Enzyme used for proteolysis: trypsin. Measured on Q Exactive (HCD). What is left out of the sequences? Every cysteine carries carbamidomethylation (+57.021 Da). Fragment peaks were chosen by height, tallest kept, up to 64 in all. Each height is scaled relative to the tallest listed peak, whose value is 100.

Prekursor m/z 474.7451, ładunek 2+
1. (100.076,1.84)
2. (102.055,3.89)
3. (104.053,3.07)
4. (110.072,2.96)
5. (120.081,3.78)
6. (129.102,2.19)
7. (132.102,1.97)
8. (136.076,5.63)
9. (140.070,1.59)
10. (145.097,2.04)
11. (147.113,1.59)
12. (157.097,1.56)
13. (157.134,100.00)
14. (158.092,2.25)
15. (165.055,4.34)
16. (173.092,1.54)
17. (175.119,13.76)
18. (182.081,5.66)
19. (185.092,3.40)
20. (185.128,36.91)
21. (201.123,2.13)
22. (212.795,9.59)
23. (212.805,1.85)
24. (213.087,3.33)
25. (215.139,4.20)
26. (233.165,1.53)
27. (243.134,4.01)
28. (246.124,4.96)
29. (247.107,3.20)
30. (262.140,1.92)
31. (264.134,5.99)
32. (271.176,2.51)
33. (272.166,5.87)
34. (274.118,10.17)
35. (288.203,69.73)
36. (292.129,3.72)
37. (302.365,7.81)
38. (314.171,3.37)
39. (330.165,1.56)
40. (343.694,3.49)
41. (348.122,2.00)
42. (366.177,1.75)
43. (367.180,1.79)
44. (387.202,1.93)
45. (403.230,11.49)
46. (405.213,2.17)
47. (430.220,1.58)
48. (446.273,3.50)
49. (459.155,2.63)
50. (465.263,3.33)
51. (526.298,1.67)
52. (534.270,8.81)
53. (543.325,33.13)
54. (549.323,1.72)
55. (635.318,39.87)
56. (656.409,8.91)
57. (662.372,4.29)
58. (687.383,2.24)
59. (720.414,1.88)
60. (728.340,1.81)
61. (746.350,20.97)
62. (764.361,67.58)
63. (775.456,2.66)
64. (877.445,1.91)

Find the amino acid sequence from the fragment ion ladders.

At charge 2+, a precursor m/z of 474.7451 gives a neutral mass of 947.476 Da.

y ladder from the C-terminus, baseline water + proton = 19.018:
y1 175.119: +156.101 = R
y2 288.203: +113.084 = L/I
y3 403.230: +115.027 = D
y4 534.270: +131.040 = M
y5 635.318: +101.048 = T
y6 764.361: +129.043 = E
y7 877.445: +113.084 = L/I
Remaining mass between the last y ion and MH+: 71.04 = A

b ions read from the N-terminal end; the starting point is a proton (1.007):
b2 185.128: +184.121 = a gap, perhaps A + L/I
b3 314.171: +129.043 = E

The peptide that matches is ALETMDLR, with a calculated mass of 947.475 Da. The masses do not tell L from I, so that choice is not read from the ladders.

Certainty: very strong, 99%
Peak labels: 102.055 = imm(E), 104.053 = imm(M), 157.134 = a2, 158.092 = y1-NH3, 175.119 = y1, 185.128 = b2, 215.139 = LE-CO internal, 243.134 = LE internal, 271.176 = y2-NH3, 288.203 = y2, 314.171 = b3, 348.122 = TMD internal, 403.230 = y3, 430.220 = y7-H2O 2+, 534.270 = y4, 635.318 = y5, 746.350 = y6-H2O, 764.361 = y6, 877.445 = y7